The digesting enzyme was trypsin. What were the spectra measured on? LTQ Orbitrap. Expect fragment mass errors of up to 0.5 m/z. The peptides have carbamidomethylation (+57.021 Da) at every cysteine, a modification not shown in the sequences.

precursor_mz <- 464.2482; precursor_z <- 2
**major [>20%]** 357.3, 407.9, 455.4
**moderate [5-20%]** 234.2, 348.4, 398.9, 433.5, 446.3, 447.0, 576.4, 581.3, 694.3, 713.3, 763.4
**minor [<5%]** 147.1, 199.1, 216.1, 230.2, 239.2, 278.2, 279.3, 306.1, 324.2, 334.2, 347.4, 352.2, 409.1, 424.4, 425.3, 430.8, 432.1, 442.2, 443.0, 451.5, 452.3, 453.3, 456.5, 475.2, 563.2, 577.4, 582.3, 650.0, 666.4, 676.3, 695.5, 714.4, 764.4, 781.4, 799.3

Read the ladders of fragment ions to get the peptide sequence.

Precursor m/z 464.2482 at 2+ works out to 926.482 Da neutral mass.

The y ions, taken from the C-terminus, build up from water plus a proton (19.018):
y2 234.2: +215.2 = a gap that may be K/Q + S, or N + T (this step gives no order)
y3 347.4: +113.2 = L/I
y5 576.4: +229.0 = a gap that may be D + N, or K/Q + T (this step gives no order)
y6 713.3: +136.9 = H
From the last y ion up to MH+: 214.2 = a gap that may be D + V, or L/I + T (this step gives no order)

b series read N-terminus first; origin at a proton (1.007):
b 352.2: +351.2 = a stretch that the mass alone does not identify
b 453.3: +101.1 = T
b 581.3: +128.0 = K/Q
b 694.3: +113.0 = L/I
b 781.4: +87.1 = S
MH+ - H2O - last b ion: 128.1 = K/Q

What the steps support is [gap 214.2]HT(K/Q)LS(K/Q); they leave the rest open. I and L are not distinguished.

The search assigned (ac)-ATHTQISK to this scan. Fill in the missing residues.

Gap 214.2 -> (ac)-AT (214.095)
Calculated mass 926.482 Da; observed 926.482 Da.

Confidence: confident, 99%
Fragment annotation:
mz,ion
234.2,y2
347.4,y3
576.4,y5
713.3,y6
357.3,y6^2+
407.9,y7^2+
352.2,b3
453.3,b4
581.3,b5
694.3,b6
781.4,b7
398.9,y7-18^2+
676.3,b6-18
763.4,b7-18
455.4,p-18^2+
577.4,y5 isotope
582.3,b5 isotope
714.4,y6 isotope